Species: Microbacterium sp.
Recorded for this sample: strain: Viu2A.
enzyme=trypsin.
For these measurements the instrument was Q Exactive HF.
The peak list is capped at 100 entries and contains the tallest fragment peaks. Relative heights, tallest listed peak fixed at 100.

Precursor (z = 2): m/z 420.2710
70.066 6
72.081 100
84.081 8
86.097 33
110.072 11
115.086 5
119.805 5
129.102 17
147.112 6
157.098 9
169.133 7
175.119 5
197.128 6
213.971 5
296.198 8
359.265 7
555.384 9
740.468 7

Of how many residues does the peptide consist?
Its length is 9 residues.

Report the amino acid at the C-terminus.
Lysine [K].

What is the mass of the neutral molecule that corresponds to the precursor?
From (m/z − 1.00728) × 2 we get 838.527 Da.

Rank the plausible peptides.
1. VGGAPVVIK	confident, 99%

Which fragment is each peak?
72.081 [imm V], 86.097 [imm L/I], 129.102 [a2], 555.384 [y5], 157.098 [b2], 84.081 [imm K-NH3], 296.198 [int(PVV)], 169.133 [int(PV-CO)], 740.468 [y8], 359.265 [y3], 147.112 [y1], 197.128 [int(PV)], 70.066 [imm P]

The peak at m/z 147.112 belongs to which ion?
For m/z 147.112, the assignment is y1: the last residue (K), charge 1+.

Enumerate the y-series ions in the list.
y1, y3, y5 and y8.